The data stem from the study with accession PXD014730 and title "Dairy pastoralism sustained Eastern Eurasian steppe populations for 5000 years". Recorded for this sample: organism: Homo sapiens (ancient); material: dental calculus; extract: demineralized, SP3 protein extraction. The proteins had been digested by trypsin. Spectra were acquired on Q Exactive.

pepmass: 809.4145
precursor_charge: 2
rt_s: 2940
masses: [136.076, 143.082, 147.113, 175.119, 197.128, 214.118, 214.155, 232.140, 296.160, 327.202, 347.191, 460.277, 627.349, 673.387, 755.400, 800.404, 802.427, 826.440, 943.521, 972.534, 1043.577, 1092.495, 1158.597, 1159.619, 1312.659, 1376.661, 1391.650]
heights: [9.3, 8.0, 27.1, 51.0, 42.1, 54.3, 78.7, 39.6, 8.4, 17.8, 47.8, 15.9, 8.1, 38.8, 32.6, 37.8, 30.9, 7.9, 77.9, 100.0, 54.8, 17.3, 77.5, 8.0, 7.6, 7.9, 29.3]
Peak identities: y1 +K = 147.113, y3 +AE = 347.191, y4 +I = 460.277, y7 +GGV = 673.387, y8 +E = 802.427, y10 +GL = 972.534, y11 +A = 1043.577, y12 +N(deam) = 1158.597, y14 +AM(ox) = 1376.661, b3-NH3 = 296.160, a2 = 214.155, parent-H2O²⁺ = 800.404, int GGV = 214.118, int GGVI = 327.202
Top candidate: QIAM(ox)N(deam)AGLEGGVIAEK
P(correct): 98%
Alternative assignments: none
Theoretical neutral mass: 1616.8080 Da
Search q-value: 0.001